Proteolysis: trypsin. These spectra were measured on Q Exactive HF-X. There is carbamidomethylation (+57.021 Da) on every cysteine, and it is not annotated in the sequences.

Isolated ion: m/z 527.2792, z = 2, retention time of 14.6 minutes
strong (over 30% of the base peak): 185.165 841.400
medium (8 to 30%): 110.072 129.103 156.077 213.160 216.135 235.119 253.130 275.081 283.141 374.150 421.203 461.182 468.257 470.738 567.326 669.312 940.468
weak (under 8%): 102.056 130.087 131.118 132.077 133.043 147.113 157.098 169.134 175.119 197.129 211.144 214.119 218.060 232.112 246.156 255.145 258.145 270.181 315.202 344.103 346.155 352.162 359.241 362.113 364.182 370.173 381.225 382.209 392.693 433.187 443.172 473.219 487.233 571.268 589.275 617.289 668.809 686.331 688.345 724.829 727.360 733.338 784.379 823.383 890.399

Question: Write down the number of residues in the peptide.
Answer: The peptide is 10 residues long.

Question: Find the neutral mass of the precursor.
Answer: 1052.544 Da [(m/z − 1.00728) × 2].

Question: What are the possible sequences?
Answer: IVGGCVSKPH, 0.99

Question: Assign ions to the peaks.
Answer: y1+ at 156.077; y2+ at 253.130; y3+ at 381.225; y4+ at 468.257; y5+ at 567.326; y6+ at 727.360; y6++ at 364.182; y7+ at 784.379; y7++ at 392.693; y8+ at 841.400; y8++ at 421.203; y9+ at 940.468; y9++ at 470.738; b2+ at 213.160; b3+ at 270.181; b5+ at 487.233; y2-H2O+ at 235.119; y8-H2O+ at 823.383; a2+ at 185.165; int VG-CO at 129.103; int VG at 157.098; int VGG at 214.119; int SK at 216.135; int GC at 218.060; int GGC at 275.081; int VSK at 315.202; int VGGC at 374.150; immonium H at 110.072; immonium C(cam) at 133.043

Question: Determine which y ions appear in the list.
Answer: y1, y2, y3, y4, y5, y6, y7, y8 and y9.

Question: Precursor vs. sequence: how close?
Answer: Error +0.1 ppm vs. calculated m/z 527.2791.

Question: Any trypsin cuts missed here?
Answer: None.

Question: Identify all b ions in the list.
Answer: b2, b3 and b5.